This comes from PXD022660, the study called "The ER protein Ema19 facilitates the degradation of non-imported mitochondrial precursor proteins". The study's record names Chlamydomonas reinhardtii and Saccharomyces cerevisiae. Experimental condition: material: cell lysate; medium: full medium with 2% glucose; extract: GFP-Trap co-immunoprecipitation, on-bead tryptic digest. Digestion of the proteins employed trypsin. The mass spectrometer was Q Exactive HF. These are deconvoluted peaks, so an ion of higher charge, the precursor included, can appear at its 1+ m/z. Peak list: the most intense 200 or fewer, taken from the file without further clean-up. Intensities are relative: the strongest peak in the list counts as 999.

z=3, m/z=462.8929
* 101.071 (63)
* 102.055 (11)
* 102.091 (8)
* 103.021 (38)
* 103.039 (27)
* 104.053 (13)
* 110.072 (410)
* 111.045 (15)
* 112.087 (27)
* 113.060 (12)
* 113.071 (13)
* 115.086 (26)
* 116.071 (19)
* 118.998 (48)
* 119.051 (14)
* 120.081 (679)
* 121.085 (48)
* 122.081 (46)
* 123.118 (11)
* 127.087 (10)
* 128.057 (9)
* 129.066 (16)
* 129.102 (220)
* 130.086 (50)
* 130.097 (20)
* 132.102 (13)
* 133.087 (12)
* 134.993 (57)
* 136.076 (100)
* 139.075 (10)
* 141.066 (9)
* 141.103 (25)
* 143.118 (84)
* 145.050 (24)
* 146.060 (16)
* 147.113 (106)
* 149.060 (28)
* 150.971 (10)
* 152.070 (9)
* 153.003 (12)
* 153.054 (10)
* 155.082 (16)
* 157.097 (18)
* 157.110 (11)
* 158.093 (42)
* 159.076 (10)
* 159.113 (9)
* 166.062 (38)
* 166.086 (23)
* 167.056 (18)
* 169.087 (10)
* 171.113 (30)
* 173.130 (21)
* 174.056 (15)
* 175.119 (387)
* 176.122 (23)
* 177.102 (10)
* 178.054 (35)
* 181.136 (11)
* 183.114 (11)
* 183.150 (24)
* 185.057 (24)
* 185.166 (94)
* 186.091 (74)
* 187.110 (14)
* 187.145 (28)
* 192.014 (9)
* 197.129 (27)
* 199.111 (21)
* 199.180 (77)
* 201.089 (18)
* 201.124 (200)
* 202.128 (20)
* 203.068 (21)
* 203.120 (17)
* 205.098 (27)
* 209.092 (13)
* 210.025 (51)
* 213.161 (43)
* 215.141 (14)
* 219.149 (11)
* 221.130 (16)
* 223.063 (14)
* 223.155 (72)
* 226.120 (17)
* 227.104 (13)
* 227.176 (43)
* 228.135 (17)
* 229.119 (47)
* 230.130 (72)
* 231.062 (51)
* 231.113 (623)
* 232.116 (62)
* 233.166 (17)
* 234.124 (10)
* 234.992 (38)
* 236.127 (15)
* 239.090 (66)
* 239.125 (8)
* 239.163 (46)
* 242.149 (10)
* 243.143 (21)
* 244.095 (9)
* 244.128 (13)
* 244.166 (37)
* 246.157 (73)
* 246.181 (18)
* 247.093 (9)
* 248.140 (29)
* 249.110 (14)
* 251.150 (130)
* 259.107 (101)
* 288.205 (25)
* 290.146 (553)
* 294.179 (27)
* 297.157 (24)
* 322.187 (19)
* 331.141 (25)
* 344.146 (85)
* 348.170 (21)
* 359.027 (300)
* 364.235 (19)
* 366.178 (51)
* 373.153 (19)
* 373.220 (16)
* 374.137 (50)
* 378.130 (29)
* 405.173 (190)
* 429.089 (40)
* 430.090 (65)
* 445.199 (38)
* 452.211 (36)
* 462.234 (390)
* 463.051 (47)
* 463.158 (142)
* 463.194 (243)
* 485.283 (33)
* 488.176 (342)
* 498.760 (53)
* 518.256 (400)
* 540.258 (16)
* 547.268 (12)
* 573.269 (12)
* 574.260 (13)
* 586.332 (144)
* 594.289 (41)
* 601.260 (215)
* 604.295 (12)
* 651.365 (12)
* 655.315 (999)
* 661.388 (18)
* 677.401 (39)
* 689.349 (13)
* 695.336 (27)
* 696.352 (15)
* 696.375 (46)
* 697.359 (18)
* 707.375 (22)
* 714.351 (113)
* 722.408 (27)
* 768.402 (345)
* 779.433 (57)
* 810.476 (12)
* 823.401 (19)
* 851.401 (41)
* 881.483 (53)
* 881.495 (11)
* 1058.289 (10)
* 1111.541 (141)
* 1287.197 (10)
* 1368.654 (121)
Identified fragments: 175.119 y1, 290.146 y2, 405.173 y3, 518.256 y4, 655.315 y5, 768.402 y6, 881.483 y7, 498.760 y8++, 1111.541 y9, 157.110 y1-H2O, 158.093 y1-NH3, 547.268 y9-H2O++, 259.107 b2-NH3, 373.153 b3-H2O, 374.137 b3-NH3, 488.176 b4-H2O, 601.260 b5-H2O, 714.351 b6-H2O, 851.401 b7-H2O, 540.258 b9-H2O++, 101.071 a1, 248.140 a2, 199.180 int IL-CO, 201.124 int DI-CO, 203.068 int DD-CO, 223.155 int LH-CO, 227.176 int IL, 229.119 int DI, 231.062 int DD, 251.150 int LH, 344.146 int DDI, 364.235 int ILH, 366.178 int HID, 378.130 int FDD, 110.072 immonium H, 112.087 immonium R-NH3, 120.081 immonium F, 121.085 immonium F isotope, 176.122 y1 isotope, 202.128 int DI-CO isotope
Rank 1: QFDDILHIDDR
Confidence: 99%
Formula: C60H91N17O21 | Monoisotopic mass: 1385.6575 Da | Cleavages seen: 9 of 10 | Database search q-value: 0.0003 | Protein match: Vacuolar import and degradation protein 27 (VID27, P40157) | Residues: 364-374 | Order not fixed by the main ion series: Q1-F2